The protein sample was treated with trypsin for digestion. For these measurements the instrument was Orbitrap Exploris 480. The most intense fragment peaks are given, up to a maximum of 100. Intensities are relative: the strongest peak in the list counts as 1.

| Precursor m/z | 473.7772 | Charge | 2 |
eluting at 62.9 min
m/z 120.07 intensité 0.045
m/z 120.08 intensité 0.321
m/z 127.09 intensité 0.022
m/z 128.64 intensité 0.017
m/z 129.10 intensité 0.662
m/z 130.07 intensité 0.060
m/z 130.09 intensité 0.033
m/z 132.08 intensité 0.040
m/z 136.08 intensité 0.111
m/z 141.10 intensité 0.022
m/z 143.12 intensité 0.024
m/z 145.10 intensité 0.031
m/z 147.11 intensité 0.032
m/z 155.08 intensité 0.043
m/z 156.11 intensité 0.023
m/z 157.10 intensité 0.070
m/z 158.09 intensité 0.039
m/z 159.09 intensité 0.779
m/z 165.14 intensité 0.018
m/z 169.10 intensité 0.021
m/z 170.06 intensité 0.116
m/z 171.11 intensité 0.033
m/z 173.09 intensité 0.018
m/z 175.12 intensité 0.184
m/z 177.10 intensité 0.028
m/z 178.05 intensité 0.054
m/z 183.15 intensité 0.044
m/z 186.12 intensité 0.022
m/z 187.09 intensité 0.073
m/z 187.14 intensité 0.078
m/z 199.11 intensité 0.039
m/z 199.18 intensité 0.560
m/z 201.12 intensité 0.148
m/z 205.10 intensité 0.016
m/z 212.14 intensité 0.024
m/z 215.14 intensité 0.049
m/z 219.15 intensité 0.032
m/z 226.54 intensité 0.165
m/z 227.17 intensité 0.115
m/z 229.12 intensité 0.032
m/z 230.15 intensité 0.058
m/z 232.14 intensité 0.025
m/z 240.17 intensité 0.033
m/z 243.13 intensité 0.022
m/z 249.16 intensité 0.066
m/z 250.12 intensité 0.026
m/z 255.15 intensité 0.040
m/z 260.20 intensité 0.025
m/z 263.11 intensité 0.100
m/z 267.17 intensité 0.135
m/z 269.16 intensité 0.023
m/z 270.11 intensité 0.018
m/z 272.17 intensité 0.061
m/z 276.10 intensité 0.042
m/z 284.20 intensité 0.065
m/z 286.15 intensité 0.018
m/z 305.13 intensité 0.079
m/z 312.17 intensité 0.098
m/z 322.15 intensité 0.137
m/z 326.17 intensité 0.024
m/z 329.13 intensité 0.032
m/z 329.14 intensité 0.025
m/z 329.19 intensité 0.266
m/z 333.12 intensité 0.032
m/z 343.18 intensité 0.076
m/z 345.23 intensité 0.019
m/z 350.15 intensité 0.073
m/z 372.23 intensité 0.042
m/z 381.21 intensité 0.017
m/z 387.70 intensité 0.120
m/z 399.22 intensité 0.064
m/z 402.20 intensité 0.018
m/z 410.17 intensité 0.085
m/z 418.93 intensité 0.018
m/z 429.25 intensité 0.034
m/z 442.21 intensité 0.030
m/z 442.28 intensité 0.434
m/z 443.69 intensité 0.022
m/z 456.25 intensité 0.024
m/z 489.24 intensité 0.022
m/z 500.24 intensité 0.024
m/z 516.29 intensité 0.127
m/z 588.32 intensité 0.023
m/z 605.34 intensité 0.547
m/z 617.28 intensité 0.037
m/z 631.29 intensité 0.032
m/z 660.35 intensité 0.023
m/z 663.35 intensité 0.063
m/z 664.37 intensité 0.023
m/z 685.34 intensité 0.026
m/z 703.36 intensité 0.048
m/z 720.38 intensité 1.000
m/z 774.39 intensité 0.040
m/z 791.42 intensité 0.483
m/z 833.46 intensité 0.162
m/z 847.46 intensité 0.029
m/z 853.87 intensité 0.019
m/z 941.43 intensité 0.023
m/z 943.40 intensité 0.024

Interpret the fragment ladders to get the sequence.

A neutral mass of 945.540 Da follows from the precursor at m/z 473.7772 with charge 2+.

With water plus a proton (19.018) as the starting point, the y ladder from the C-terminus reads:
y1 175.12: +156.10 = R
y2 232.14: +57.02 = G
y3 345.23: +113.09 = L/I
y5 516.29: +171.06 = perhaps G + N (order unknown)
y6 663.35: +147.06 = F
y7 720.38: +57.03 = G
y8 833.46: +113.08 = L/I
Gap from the last y ion to MH+: 113.09 = L/I

b series read N-terminus first; origin at a proton (1.007):
b2 227.17: +226.16 = perhaps L/I + L/I
b3 284.20: +57.03 = G

That gives LLGF(171.06 Da)LGR; these steps do not settle the rest. L = Leu or Ile.

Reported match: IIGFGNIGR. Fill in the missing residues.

GN weighs 171.064, for the gap of 171.06.
Total: 945.540 Da calculated, 945.540 Da from the precursor.

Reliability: firm
Explained peaks: 175.12 [y1], 232.14 [y2], 345.23 [y3], 516.29 [y5], 663.35 [y6], 720.38 [y7], 833.46 [y8], 227.17 [b2], 284.20 [b3], 158.09 [y1-NH3], 703.36 [y7-NH3], 199.18 [a2], 120.08 [immonium F]